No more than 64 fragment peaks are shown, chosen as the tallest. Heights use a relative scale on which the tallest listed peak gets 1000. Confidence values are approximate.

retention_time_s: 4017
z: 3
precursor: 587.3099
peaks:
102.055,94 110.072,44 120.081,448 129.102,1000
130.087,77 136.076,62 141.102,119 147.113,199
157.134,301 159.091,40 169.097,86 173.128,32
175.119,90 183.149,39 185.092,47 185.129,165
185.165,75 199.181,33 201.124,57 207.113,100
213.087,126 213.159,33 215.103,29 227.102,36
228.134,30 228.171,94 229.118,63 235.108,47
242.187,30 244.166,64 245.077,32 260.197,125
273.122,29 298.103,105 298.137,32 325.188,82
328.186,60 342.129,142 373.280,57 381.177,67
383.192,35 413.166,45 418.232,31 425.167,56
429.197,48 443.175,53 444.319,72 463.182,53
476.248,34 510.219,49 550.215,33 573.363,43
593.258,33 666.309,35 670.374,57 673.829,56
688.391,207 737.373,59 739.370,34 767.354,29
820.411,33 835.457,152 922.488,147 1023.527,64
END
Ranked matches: {"VKPAPDETSFS(+27.99)EALLK": "high, 90%"}
Modified residues: formylation on S11
Molecular formula: C79H126N18O27
Calculated monoisotopic mass: 1758.9040 Da
Error: +2.2 ppm
Precursor neutral mass: 1758.908 Da
Order not shown by the fragments: V1-K2, P3-E7
Ion assignments: 147.113 -> y1, 260.197 -> y2, 373.280 -> y3, 444.319 -> y4, 573.363 -> y5, 688.391 -> y6, 835.457 -> y7, 418.232 -> y7^2, 922.488 -> y8, 1023.527 -> y9, 228.171 -> b2, 129.102 -> y1-H2O, 130.087 -> y1-NH3, 242.187 -> y2-H2O, 670.374 -> y6-H2O, 673.829 -> y12-H2O^2, 342.129 -> internal PDE, 381.177 -> internal PAPD, 413.166 -> internal APDE, 429.197 -> internal S(+27.99)EAL, 443.175 -> internal PDET, 463.182 -> internal FS(+27.99)EA, 510.219 -> internal PAPDE, 102.055 -> immonium E, 120.081 -> immonium F

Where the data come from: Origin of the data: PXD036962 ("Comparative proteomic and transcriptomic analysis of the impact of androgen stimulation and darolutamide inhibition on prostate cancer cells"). Sample from Homo sapiens. Experimental condition: strain: VCaP; material: prostate cancer cell line. Protease: trypsin. The instrument in this experiment was Q Exactive Plus; ions were fragmented by HCD.